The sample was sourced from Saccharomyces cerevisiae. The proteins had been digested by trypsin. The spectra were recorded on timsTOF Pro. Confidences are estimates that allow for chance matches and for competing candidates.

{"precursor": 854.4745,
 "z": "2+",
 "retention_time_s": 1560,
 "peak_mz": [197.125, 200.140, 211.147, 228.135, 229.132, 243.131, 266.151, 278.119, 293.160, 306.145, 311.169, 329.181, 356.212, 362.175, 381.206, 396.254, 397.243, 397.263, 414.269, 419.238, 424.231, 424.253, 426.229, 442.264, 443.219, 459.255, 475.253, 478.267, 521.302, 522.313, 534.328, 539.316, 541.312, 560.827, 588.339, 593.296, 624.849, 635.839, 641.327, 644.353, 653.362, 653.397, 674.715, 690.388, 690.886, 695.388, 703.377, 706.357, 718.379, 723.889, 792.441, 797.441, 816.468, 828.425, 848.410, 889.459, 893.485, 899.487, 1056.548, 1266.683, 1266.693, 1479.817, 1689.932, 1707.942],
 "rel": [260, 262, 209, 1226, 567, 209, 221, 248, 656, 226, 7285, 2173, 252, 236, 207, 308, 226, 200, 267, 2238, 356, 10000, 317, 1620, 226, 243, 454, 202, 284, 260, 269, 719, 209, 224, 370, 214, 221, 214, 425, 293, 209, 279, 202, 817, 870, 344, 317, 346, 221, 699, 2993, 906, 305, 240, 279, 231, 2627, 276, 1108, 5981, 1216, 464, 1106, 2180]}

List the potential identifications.
NLTLPIYTPYIPFR
Certainty: almost certain, 99%
Not ruled out: nothing close

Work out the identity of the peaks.
a2 at 200.140 | b2 at 228.135 | b3-H2O at 311.169 | b3 at 329.181 | a4 at 414.269 | y3 at 419.238 | b4-H2O at 424.253 | b4 at 442.264 | int. PIYT at 475.253 | b5-H2O at 521.302 | b5 at 539.316 | y10-H2O²⁺ at 624.849 | y11²⁺ at 690.388 | y11²⁺ iso1 at 690.886 | y5 at 695.388 | y6 at 792.441 | y7 at 893.485 | b8-NH3 at 899.487 | y8 at 1056.548 | y10 at 1266.693 | p at 1707.942

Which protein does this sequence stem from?
Phosphatidylinositol 3-kinase VPS34 (VPS34, P22543), residues 70 to 83.